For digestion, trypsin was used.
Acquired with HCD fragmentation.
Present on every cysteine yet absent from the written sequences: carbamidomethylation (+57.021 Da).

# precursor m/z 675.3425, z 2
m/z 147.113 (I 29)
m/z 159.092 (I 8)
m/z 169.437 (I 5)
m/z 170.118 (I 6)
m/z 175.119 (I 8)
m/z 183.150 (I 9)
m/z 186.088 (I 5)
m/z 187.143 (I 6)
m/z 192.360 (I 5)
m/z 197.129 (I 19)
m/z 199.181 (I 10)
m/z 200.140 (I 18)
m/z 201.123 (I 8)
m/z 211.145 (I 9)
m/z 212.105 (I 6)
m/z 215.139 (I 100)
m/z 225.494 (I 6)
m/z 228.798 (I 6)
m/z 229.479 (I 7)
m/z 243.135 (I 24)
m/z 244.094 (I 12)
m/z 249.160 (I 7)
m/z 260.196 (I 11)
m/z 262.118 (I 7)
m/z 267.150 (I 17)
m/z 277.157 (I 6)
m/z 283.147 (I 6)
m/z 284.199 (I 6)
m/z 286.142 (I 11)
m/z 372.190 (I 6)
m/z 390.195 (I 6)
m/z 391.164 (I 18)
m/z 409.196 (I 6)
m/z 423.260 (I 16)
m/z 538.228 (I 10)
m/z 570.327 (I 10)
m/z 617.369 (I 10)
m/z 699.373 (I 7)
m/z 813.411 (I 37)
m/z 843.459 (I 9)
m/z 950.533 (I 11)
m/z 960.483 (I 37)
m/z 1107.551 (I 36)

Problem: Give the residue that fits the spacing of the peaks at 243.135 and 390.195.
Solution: A gap of 147.060 fits phenylalanine (F), residue mass 147.068.

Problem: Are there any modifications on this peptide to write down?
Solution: No, none to report.

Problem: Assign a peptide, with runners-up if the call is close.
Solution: EIFFNEFYLK (confidence 0.99)

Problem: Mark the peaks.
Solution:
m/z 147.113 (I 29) y1
m/z 159.092 (I 8) unassigned
m/z 169.437 (I 5) unassigned
m/z 170.118 (I 6) unassigned
m/z 175.119 (I 8) unassigned
m/z 183.150 (I 9) unassigned
m/z 186.088 (I 5) unassigned
m/z 187.143 (I 6) unassigned
m/z 192.360 (I 5) unassigned
m/z 197.129 (I 19) unassigned
m/z 199.181 (I 10) unassigned
m/z 200.140 (I 18) unassigned
m/z 201.123 (I 8) unassigned
m/z 211.145 (I 9) unassigned
m/z 212.105 (I 6) unassigned
m/z 215.139 (I 100) a2
m/z 225.494 (I 6) unassigned
m/z 228.798 (I 6) unassigned
m/z 229.479 (I 7) unassigned
m/z 243.135 (I 24) b2
m/z 244.094 (I 12) internal NE
m/z 249.160 (I 7) internal YL-CO
m/z 260.196 (I 11) y2
m/z 262.118 (I 7) internal FN
m/z 267.150 (I 17) unassigned
m/z 277.157 (I 6) internal YL
m/z 283.147 (I 6) unassigned
m/z 284.199 (I 6) unassigned
m/z 286.142 (I 11) unassigned
m/z 372.190 (I 6) b3-H2O
m/z 390.195 (I 6) b3
m/z 391.164 (I 18) internal FNE
m/z 409.196 (I 6) unassigned
m/z 423.260 (I 16) y3
m/z 538.228 (I 10) internal FFNE
m/z 570.327 (I 10) y4
m/z 617.369 (I 10) unassigned
m/z 699.373 (I 7) y5
m/z 813.411 (I 37) y6
m/z 843.459 (I 9) unassigned
m/z 950.533 (I 11) unassigned
m/z 960.483 (I 37) y7
m/z 1107.551 (I 36) y8

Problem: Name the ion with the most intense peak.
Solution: Peak m/z 215.139 -> a2: the first 2 residues (EI), charge 1+, minus CO.